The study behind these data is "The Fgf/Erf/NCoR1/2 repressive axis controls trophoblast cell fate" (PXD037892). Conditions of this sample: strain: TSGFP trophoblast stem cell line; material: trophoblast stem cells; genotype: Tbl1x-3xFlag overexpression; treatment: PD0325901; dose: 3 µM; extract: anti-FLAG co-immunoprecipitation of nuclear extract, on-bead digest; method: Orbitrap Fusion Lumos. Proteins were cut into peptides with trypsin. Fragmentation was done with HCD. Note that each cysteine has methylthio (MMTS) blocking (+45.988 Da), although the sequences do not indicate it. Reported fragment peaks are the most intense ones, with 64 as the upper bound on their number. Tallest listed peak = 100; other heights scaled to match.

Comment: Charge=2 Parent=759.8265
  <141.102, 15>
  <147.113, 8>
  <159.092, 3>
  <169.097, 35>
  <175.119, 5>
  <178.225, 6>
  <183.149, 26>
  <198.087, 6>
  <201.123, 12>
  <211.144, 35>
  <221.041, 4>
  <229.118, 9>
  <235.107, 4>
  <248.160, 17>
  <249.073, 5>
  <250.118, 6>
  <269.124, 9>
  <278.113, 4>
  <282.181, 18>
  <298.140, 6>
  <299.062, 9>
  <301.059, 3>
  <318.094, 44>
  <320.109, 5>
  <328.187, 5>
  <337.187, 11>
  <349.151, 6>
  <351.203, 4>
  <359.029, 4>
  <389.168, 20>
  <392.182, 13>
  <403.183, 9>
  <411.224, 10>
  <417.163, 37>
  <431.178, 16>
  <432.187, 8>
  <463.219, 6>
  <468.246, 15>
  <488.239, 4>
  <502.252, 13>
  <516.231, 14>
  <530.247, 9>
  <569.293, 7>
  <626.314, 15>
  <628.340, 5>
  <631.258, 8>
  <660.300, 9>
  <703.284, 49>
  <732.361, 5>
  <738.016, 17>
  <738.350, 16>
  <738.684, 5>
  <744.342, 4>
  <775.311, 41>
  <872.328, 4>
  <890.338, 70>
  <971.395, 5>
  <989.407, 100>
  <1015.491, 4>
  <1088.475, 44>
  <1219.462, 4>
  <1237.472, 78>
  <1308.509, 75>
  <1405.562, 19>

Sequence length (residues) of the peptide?
A total of 14 residues.

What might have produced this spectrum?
{"LPACVVDCGTGYTK": 0.99}

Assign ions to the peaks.
147.113 y(1) +K
248.160 y(2) +T
411.224 y(3) +Y
468.246 y(4) +G
569.293 y(5) +T
626.314 y(6) +G
775.311 y(7) +C
890.338 y(8) +D
989.407 y(9) +V
1088.475 y(10) +V
1237.472 y(11) +C
1308.509 y(12) +A
1405.562 y(13) +P
703.284 y(13)(2+)
211.144 b(2) +LP
282.181 b(3) +A
431.178 b(4) +C
530.247 b(5) +V
744.342 b(7) +VD
872.328 y(8)-H2O
971.395 y(9)-H2O
1219.462 y(11)-H2O
183.149 a(2)
403.183 a(4)
502.252 a(5)
141.102 internal PA-CO
169.097 internal PA
221.041 internal AC
249.073 internal CV
318.094 internal PAC
320.109 internal ACV
417.163 internal PACV
516.231 internal PACVV
631.258 internal PACVVD

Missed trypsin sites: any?
Missed cleavages: none.

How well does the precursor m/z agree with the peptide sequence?
That is an error of -0.1 ppm, since the calculated m/z is 759.8266.

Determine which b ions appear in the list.
b2, b3, b4, b5 and b7.

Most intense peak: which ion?
Peak at m/z 989.407, assigned y(9): the last 9 residues (VDCGTGYTK), charge 1+.